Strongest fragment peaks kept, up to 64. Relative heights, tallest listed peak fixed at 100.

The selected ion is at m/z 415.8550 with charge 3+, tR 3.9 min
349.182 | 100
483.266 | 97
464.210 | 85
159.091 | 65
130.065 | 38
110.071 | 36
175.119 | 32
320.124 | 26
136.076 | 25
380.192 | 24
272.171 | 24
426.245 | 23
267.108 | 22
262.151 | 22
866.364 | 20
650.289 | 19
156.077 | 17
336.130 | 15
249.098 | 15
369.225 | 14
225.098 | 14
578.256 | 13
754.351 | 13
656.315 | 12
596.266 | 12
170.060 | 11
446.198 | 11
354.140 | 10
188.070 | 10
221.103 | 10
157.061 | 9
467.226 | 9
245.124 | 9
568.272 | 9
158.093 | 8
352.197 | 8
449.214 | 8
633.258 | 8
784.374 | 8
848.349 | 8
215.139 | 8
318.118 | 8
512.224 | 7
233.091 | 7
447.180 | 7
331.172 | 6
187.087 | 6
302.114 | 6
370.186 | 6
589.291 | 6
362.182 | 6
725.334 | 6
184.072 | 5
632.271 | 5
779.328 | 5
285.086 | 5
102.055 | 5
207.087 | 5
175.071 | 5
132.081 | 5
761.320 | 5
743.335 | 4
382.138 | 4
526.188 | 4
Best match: LEHSEWDSSR
Reliability: 0.99
Formula: C52H76N16O20
Theoretical neutral mass: 1244.5422 Da
Explained intensity: 62%
Cleavages seen: 7 of 9
Observed mass: 1244.543 Da
Order not shown by the fragments: L1-H3
Assignments:
mz,ion
349.182,y_3
464.210,y_4
159.091,imm W
110.071,imm H
175.119,y_1
380.192,b_3
267.108,internal-EH
262.151,y_2
866.364,y_7
650.289,y_5
336.130,internal-EHS-H2O
249.098,internal-EH-H2O
225.098,internal-HS
578.256,b_5-H2O
596.266,b_5
446.198,y_4-H2O
354.140,internal-EHS
157.061,internal-SS-H2O
467.226,b_4
245.124,y_2-NH3
568.272,a_5
158.093,y_1-NH3
352.197,a_3
449.214,b_4-H2O
633.258,y_5-NH3
848.349,y_7-H2O
215.139,a_2
447.180,y_4-NH3
331.172,y_3-H2O
302.114,internal-WD
362.182,b_3-H2O
779.328,y_6
102.055,imm E
207.087,internal-HS-H2O
175.071,internal-SS
761.320,y_6-H2O

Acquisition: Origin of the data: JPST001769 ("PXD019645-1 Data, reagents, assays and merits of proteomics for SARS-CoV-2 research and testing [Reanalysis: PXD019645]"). Protease: trypsin. Analysis was carried out on Orbitrap Fusion Lumos.